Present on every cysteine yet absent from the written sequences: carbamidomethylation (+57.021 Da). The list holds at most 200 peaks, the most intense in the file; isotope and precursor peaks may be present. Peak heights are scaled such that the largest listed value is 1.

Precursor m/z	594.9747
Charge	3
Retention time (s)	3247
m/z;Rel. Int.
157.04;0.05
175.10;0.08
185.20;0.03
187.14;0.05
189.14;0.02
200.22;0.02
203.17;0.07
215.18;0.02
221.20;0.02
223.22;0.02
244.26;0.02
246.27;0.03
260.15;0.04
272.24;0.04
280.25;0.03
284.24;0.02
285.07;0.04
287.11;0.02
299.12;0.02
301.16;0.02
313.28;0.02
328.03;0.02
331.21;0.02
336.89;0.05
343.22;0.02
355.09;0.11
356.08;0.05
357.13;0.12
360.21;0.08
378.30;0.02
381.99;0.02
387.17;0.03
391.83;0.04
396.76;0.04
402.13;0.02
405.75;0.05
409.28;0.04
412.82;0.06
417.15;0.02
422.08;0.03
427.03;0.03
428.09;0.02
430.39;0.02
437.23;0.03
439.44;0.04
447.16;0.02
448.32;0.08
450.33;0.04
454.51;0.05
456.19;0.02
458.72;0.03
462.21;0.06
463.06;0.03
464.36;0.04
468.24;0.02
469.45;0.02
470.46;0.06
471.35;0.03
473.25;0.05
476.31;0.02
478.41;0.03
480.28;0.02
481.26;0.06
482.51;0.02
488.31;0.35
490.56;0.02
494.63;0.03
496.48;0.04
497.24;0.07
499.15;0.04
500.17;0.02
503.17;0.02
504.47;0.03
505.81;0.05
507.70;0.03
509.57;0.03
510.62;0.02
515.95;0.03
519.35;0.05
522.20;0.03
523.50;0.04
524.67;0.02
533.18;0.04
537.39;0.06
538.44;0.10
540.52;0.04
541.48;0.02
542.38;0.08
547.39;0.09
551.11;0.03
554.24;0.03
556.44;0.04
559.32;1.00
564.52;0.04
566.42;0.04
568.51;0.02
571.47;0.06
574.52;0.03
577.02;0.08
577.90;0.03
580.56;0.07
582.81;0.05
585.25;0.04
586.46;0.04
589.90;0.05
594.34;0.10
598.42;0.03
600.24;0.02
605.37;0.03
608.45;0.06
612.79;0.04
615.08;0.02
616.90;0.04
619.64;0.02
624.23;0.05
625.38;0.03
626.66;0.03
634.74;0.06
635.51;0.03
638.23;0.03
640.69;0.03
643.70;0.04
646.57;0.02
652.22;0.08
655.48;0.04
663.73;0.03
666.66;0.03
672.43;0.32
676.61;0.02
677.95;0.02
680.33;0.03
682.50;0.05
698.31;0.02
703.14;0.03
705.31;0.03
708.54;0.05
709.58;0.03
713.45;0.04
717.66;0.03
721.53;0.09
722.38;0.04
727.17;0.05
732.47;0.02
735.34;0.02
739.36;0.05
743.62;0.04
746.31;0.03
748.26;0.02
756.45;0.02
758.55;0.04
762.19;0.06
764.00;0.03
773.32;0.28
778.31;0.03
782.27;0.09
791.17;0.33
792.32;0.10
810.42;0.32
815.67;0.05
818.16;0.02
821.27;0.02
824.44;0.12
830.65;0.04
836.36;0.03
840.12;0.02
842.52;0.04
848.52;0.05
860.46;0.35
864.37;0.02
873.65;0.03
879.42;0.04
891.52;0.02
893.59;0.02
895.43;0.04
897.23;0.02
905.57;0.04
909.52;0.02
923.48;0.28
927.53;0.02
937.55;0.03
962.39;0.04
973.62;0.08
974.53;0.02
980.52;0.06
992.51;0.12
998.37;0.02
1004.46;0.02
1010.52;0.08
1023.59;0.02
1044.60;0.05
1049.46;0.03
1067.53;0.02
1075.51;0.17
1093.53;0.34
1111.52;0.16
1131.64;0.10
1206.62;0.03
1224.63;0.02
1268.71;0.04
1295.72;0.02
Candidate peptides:
#1 SDGAALHSAISTIAQNAR, confident
Modified residues: none
Mass error: +0.1 ppm
Explained intensity: 43%
Bonds covered: 15 of 17
Protein: NADH-ubiquinone oxidoreductase 75 kDa subunit, mitochondrial (NDUFS1, A0ABM5EMY0)
Residues whose order the peaks leave open: S1-D2, A5-L6
Fragment matches:
* 175.10 = y(1)
* 246.27 = y(2)
* 360.21 = y(3)
* 488.31 = y(4)
* 559.32 = y(5)
* 672.43 = y(6)
* 773.32 = y(7)
* 860.46 = y(8)
* 973.62 = y(9)
* 1044.60 = y(10)
* 1131.64 = y(11)
* 1268.71 = y(12)
* 791.17 = y(16)(2+)
* 203.17 = b(2)
* 260.15 = b(3)
* 331.21 = b(4)
* 739.36 = b(8)
* 810.42 = b(9)
* 923.48 = b(10)
* 1010.52 = b(11)
* 1111.52 = b(12)
* 1224.63 = b(13)
* 1295.72 = b(14)
* 542.38 = y(5)-NH3
* 992.51 = b(11)-H2O
* 1093.53 = b(12)-H2O
* 547.39 = b(12)-H2O(2+)
* 974.53 = y(9)+i

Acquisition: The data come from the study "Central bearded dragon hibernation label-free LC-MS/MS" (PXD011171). Organism: Pogona vitticeps. Tissue homogenized in RIPA buffer with protease inhibitors, trypsin digestion, nanoLC C18 60 min gradient, Orbitrap Fusion Lumos positive DDA, HCD with ion-trap MS2, label-free quantification, Mascot search. The digesting enzyme was trypsin. The instrument used was Orbitrap Fusion Lumos. Low-resolution MS/MS; allow 0.5 m/z on fragment masses.